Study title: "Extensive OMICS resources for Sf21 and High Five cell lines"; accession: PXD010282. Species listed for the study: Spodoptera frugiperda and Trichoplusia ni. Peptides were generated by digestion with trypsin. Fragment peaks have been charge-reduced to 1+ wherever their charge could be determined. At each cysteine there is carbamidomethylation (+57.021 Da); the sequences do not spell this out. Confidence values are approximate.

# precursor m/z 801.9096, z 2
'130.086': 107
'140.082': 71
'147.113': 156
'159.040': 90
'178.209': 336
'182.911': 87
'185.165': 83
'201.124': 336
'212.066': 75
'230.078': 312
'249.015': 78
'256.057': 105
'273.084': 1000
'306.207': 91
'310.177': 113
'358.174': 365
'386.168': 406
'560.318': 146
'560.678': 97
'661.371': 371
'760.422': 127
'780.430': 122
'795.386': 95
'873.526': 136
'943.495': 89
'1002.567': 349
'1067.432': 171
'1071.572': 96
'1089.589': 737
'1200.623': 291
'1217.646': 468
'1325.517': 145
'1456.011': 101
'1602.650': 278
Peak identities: 130.086: y1-NH3+, 147.113: y1+, 159.040: b1+, 201.124: int. VT, 256.057: b2-NH3+, 273.084: b2+, 310.177: y2+, 358.174: a3+, 386.168: b3+, 560.318: y4+, 661.371: y5+, 760.422: y6+, 873.526: y7+, 1002.567: y8+, 1071.572: y9-H2O+, 1089.589: y9+, 1200.623: y10-NH3+, 1217.646: y10+
Call: [Carbamyl]-DNLQSELVTHLYK
Est. probability: 85%
Could also be: none of these [15%]
Modified residues: carbamylation on the N-terminus
Chemical formula: C70H111N19O24
Matched intensity: 71%
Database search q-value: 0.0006
Neutral mass: 1601.805 Da